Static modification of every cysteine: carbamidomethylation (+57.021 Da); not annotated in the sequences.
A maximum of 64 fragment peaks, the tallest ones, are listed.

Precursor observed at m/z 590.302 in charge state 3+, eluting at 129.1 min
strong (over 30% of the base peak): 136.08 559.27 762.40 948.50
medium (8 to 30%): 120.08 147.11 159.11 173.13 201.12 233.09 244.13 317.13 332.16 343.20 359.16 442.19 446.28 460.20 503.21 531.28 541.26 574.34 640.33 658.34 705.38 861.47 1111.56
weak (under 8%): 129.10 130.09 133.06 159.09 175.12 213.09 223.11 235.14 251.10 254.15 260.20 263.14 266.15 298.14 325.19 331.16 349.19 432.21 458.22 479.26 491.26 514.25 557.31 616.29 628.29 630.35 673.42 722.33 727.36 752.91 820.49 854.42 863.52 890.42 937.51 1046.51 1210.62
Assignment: VTDSGVVYSVGMQWLK
Confidence: very high, 99%
Competing matches: nothing close
Modifications: none
Formula: C80H125N19O24S
Explained intensity: 80%
Bonds covered: 12 of 15
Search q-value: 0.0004
From protein: Fibronectin (FN1, P02751)
Protein's organism: Homo sapiens
Residues the ladder does not order: V1-T2, D3-G5
Peak identities: 129.10: y1-H2O, 130.09: y1-NH3, 136.08: imm Y, 147.11: y1, 159.09: imm W, 173.13: a2, 201.12: b2, 223.11: int YS-CO, 233.09: int YS-H2O, 235.14: int VY-CO, 244.13: int SGV, 251.10: int YS, 260.20: y2, 263.14: int VY, 298.14: b3-H2O, 317.13: int GMQ, 343.20: int SGVV, 359.16: int DSGV, 432.21: a5, 442.19: b5-H2O, 446.28: y3, 460.20: b5, 503.21: int GMQW, 531.28: a6, 541.26: b6-H2O, 557.31: y4-NH3, 559.27: b6, 574.34: y4, 630.35: a7, 640.33: b7-H2O, 658.34: b7, 705.38: y5, 762.40: y6, 861.47: y7, 890.42: b9-H2O, 948.50: y8, 1046.51: b11-H2O, 1111.56: y9, 1210.62: y10

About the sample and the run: The sample analysed here came from Homo sapiens. Spatial proteomics of human lumbar intervertebral discs from a young and an aged cadaver, sampling 11 locations (outer and inner annulus fibrosus, nucleus pulposus and transition zone) across three disc levels to build a reference proteome and describe age-related changes. Conditions of this sample: material: intervertebral disc; extract: 4M guanidine hydrochloride extract, tryptic peptides; fraction: high pH reversed-phase fraction 2. Peptides were produced with trypsin as the protease. Fragment spectra were generated by HCD and measured on Orbitrap Fusion Lumos.